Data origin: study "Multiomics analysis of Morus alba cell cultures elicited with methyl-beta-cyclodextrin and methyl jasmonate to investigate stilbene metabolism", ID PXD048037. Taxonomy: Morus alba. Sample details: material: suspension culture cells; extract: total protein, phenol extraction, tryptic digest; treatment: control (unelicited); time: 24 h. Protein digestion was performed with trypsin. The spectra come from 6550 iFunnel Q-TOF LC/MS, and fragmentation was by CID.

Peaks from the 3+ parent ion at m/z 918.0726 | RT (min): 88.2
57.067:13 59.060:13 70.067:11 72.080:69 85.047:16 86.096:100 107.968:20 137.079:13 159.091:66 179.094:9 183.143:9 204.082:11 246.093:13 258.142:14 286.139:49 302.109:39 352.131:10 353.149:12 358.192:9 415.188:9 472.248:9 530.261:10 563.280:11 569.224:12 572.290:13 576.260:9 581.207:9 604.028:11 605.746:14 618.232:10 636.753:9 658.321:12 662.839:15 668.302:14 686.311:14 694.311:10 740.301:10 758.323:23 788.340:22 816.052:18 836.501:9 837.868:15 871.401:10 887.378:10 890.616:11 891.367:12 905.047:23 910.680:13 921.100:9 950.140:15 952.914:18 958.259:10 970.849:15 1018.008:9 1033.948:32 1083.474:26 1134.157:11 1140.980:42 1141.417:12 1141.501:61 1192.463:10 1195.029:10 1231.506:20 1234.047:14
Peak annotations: 758.32 = y6, 871.40 = y7, 1231.51 = y10, 694.31 = y12++, 788.34 = y14++, 837.87 = y15++, 1033.95 = y18++, 1083.47 = y19++, 1140.98 = y20++, 1234.05 = y21++, 286.14 = b3, 686.31 = b6, 740.30 = y6-H2O, 668.30 = b6-H2O, 258.14 = a3, 658.32 = a6, 72.08 = Imm-V, 86.10 = Imm-L/I, 159.09 = Imm-W
Call: DGLWDVYNDVGMGVC(cam)AEIC(cam)AENHK [90%]
Elemental formula: C116H174N32O40S3; Calculated mass: 2751.1727 Da; Bond coverage: 10 of 23; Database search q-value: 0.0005; Measured neutral mass: 2751.196 Da; Order not shown by the fragments: D1-L3, Y7-D9, G11-M12, G13-V14, C15-E17, C19-K24